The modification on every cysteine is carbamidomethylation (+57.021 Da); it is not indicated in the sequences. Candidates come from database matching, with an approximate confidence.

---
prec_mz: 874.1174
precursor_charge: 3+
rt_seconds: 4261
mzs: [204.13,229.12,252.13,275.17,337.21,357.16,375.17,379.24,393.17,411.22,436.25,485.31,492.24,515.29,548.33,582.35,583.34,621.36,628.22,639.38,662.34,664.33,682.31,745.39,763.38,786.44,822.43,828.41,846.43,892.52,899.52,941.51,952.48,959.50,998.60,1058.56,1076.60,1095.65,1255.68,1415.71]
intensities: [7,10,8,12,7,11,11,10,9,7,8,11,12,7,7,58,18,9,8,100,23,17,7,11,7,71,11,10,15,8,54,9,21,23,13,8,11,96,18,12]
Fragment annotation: [(204.13, "y2"), (275.17, "y3"), (485.31, "y5"), (582.35, "y6"), (639.38, "y7"), (786.44, "y8"), (899.52, "y9"), (998.60, "y10"), (1095.65, "y11"), (548.33, "y11++"), (1255.68, "y12"), (1415.71, "y13"), (822.43, "y15++"), (393.17, "b4"), (492.24, "b5"), (662.34, "b7"), (763.38, "b8"), (1076.60, "b11"), (375.17, "b4-H2O"), (745.39, "b8-H2O"), (846.43, "b9-H2O"), (959.50, "b10-H2O"), (1058.56, "b11-H2O"), (252.13, "GPP internal"), (357.16, "CPV internal"), (379.24, "PPLA internal"), (436.25, "PPLAG internal")]
Suggested sequence: FSSAVGLTTIVECCPVLFGPPLAGK (near certain)
PTMs: only the fixed ones
Elemental formula: C119H190N28O34S2
Share of listed intensity explained: 82%
Bond coverage: 17 of 24
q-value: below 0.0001

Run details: Protease: trypsin.